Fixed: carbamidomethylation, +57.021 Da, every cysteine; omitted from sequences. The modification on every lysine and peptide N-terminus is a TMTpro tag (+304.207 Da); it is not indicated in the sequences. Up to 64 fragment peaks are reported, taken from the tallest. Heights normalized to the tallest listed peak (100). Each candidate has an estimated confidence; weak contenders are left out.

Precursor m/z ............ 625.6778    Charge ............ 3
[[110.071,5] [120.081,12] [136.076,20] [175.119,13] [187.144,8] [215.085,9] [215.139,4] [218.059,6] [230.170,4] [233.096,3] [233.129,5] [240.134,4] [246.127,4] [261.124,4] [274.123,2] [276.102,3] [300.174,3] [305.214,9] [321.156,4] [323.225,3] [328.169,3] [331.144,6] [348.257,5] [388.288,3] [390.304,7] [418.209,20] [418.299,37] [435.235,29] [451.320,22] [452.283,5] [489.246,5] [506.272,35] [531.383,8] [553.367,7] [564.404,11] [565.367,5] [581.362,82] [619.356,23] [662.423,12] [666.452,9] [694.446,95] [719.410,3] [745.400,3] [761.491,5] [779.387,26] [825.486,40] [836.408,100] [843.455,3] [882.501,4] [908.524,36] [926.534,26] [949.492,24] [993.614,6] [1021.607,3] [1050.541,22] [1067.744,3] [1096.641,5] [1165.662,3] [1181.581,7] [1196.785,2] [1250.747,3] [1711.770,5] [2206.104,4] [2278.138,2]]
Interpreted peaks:
m/z 175.119: y1 +R
m/z 435.235: y3 +PY
m/z 506.272: y4 +A
m/z 619.356: y5 +L
m/z 779.387: y6 +C
m/z 836.408: y7 +G
m/z 949.492: y8 +L
m/z 1050.541: y9 +T
m/z 1181.581: y10 +M
m/z 418.299: b1 +L
m/z 581.362: b2 +Y
m/z 694.446: b3 +I
m/z 825.486: b4 +M
m/z 926.534: b5 +T
m/z 1096.641: b7 +LG
m/z 321.156: y2-NH3
m/z 418.209: y3-NH3
m/z 489.246: y4-NH3
m/z 908.524: b5-H2O
m/z 1021.607: b6-H2O
m/z 390.304: a1
m/z 553.367: a2
m/z 666.452: a3
m/z 187.144: internal TL-CO
m/z 215.085: internal MT-H2O
m/z 215.139: internal TL
m/z 218.059: internal GC
m/z 233.096: internal MT
m/z 233.129: internal PY-CO
m/z 246.127: internal CL-CO
m/z 261.124: internal PY
m/z 274.123: internal CL
m/z 331.144: internal LGC
m/z 136.076: Y immonium
m/z 305.214: tag ion
Ranking: {"LYIMTLGCLAPYR": 0.99}
Modifications: only the fixed ones; Formula: C80[13C]7H140N18[15N]2O21S2; Precursor error: -0.2 ppm; Intensity explained: 83%; Backbone bonds with an ion: 11 of 12; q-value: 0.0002; Protein: N-alpha-acetyltransferase 50 (Naa50, A0A8I5ZQ10); Location: 93-105

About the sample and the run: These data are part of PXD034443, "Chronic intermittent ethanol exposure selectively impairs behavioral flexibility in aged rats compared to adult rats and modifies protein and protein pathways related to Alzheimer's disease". The sample under study is from Rattus norvegicus. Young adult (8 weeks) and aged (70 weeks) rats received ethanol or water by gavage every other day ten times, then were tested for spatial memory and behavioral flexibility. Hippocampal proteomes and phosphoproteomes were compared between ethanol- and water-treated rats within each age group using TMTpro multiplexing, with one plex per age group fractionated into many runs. Recorded for this sample: material: hippocampus; time: young adult (8 weeks old at start); tmt mix: ethanol gavage and water gavage rats; fraction: 6. Proteolytic enzyme: trypsin. Data acquired on Q Exactive HF.